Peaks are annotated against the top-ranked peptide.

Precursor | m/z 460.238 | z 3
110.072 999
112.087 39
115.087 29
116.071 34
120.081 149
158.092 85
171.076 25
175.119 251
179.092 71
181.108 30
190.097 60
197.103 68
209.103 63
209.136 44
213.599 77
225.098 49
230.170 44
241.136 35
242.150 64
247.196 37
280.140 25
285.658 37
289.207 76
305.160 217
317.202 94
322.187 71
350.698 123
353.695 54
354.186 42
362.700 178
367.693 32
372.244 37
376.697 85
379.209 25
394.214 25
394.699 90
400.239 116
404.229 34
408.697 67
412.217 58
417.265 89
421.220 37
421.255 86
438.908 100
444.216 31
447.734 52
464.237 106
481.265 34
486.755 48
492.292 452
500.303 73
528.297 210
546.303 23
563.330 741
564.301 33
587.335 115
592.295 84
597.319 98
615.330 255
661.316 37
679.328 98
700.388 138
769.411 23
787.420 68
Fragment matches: 110.072: immonium H | 112.087: immonium R-NH3 | 120.081: immonium F | 158.092: y1-NH3 | 175.119: y1 | 181.108: int. HA-CO | 197.103: int. SH-CO | 209.103: int. HA | 225.098: int. SH | 230.170: cleaved tag | 242.150: int. AAV | 280.140: int. HAA | 289.207: a1 | 305.160: y2-NH3 | 317.202: b1 | 322.187: y2 | 350.698: y6²⁺ | 379.209: int. HAAV | 394.214: y7²⁺ | 400.239: b2-CH4SO | 404.229: y3-NH3 | 408.697: b5²⁺ | 421.255: y3 | 438.908: precursor-CH4SO³⁺ | 444.216: b6²⁺ | 464.237: b2 | 492.292: y4 | 528.297: b3-CH4SO | 546.303: y5-NH3 | 563.330: y5 | 564.301: a3 | 592.295: b3 | 615.330: b4-CH4SO | 661.316: b4-H2O | 679.328: b4 | 700.388: y6 | 769.411: y7-H2O | 787.420: y7
Candidate sequences: {"[TMT6plex]-SM[Oxidation]QSHAAVFR": "firm"}
Chemical formula: C56[13C]4H96N17[15N]O17S; Calculated monoisotopic mass: 1377.7026 Da; Bond coverage: 9 of 9; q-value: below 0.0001; Observed mass: 1377.692 Da; Residues the ladder does not order: none

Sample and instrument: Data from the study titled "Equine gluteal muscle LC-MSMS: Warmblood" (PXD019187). Source organism: Equus caballus. Snap-frozen gluteal muscle in RIPA buffer; FASP trypsin digest; C18 desalting; TMT10 labelling, pooled; OFFGEL fractionation into 12 fractions; EASY-nLC 1200 C18 nano-LC; Q Exactive HF-X, top 20 HCD. Sample details: strain: Warmblood; material: gluteus medius muscle; mixed groups: myofibrillar myopathy and control horses in one TMT10 set; extract: RIPA buffer protein extract, tryptic peptides. The sample was digested using trypsin.